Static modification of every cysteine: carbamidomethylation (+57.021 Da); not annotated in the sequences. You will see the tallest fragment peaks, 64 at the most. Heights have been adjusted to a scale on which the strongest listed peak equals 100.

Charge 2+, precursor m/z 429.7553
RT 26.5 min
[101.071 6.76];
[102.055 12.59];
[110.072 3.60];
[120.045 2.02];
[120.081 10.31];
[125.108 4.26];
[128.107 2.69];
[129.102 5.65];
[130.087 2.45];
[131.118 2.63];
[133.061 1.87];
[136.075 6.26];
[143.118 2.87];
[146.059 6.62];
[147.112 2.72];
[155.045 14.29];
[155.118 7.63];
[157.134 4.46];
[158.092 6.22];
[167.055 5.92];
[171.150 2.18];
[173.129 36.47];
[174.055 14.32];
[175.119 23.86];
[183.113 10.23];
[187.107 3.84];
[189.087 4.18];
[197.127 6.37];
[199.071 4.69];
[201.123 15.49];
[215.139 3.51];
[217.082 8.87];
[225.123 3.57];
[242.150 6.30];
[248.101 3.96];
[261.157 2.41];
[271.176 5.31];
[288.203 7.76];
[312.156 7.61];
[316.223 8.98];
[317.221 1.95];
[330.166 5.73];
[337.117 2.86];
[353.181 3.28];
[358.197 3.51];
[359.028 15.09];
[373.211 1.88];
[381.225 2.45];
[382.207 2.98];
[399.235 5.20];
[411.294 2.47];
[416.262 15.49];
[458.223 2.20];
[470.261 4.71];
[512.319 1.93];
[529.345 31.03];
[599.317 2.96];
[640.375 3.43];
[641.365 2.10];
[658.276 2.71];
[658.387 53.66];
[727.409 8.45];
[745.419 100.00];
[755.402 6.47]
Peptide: LSELQLR
Estimated probability: 0.99
Modified residues: none; Molecular formula: C37H67N11O12; Theoretical neutral mass: 857.4971 Da; Error: -1.2 ppm; Explained intensity: 67%; Precursor neutral mass: 857.496 Da; Order not fixed by the main ion series: none
Fragment annotation: y1 (175.12) | y2 (288.20) | y3 (416.26) | y4 (529.35) | y5 (658.39) | y6 (745.42) | y6++ (373.21) | b2 (201.12) | b3 (330.17) | y1-NH3 (158.09) | y2-NH3 (271.18) | y3-NH3 (399.24) | y4-NH3 (512.32) | y5-H2O (640.38) | y5-NH3 (641.37) | y6-H2O (727.41) | b2-H2O (183.11) | b3-H2O (312.16) | a2 (173.13) | internal SE-CO (189.09) | internal SE-H2O (199.07) | internal SE (217.08) | internal LQ (242.15) | internal SELQ (458.22) | imm. Q (101.07) | imm. E (102.06)

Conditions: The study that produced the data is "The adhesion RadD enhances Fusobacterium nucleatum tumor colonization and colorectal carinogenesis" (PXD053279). Species sampled: Homo sapiens. Conditions of this sample: strain: HCT116 (prey membrane proteins); material: streptavidin pull-down eluate; genotype: wild type F. nucleatum bait; treatment: bait: biotinylated F. nucleatum membrane proteins. Proteolysis: trypsin. Run on Q Exactive HF, fragmented with HCD.